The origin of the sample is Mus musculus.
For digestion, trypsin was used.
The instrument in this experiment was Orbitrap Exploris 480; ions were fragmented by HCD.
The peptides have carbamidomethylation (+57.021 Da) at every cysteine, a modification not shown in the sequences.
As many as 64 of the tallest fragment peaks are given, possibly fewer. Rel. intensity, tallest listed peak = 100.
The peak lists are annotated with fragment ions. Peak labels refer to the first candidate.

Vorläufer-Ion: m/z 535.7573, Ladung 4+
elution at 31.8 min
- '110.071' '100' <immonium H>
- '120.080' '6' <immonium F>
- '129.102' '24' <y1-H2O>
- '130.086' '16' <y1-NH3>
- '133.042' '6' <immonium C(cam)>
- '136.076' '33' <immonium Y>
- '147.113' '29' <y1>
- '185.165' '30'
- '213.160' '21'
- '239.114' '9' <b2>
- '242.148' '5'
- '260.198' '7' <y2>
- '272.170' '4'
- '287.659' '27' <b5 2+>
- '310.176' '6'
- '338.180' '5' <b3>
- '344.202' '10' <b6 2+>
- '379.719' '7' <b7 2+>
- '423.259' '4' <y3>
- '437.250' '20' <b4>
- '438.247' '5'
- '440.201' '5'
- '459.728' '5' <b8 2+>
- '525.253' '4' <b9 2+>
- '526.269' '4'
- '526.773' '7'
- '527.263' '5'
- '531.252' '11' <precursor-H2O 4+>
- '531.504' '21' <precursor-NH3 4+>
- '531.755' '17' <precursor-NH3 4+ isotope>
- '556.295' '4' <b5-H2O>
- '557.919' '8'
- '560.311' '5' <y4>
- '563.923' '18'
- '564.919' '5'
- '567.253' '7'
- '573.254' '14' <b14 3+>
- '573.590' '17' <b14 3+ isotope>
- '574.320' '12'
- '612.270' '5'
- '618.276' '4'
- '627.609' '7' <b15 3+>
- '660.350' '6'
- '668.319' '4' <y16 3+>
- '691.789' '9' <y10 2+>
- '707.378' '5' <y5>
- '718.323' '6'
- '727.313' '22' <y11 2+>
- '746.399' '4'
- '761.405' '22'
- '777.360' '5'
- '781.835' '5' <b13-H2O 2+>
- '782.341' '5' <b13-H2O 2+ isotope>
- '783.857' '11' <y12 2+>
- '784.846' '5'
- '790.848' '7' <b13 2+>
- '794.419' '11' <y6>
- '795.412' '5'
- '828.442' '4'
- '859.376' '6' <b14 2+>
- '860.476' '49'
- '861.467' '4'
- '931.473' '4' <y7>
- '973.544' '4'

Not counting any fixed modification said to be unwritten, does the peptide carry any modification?
No, none to report.

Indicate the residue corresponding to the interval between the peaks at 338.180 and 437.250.
A gap of 99.070 fits valine (V), residue mass 99.068.

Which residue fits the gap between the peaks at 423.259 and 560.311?
The residue mass of histidine (H) is 137.059, which matches the gap of 137.052.

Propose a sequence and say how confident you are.
HTVVHLACMCHSFHYIK
Confidence: almost certain

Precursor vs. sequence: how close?
Theoretical m/z 535.7564; mass error +1.7 ppm.